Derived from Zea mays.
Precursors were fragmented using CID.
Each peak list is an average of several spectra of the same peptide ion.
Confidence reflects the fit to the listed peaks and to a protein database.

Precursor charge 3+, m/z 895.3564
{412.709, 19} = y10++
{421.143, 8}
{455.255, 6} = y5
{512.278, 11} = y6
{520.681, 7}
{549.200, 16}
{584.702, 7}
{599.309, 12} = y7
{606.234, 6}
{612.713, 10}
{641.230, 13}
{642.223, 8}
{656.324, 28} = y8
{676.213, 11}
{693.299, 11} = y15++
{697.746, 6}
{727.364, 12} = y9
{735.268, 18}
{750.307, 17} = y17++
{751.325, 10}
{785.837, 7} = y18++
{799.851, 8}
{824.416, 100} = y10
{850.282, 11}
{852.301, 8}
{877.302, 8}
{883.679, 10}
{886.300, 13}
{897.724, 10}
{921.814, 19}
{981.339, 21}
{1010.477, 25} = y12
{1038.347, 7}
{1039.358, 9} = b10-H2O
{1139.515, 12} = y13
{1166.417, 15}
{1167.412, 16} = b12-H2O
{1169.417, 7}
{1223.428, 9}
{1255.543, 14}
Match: MYQ[Deamidated]GAGEDM[Oxidation]GGAGGMDEDAPAGSGGPGPK
Confidence: weak
Other candidates: MYQ[Deamidated]GAGEDMGGAGGM[Oxidation]DEDAPAGSGGPGPK (very weak); M[Oxidation]YQ[Deamidated]GAGEDMGGAGGMDEDAPAGSGGPGPK (very weak)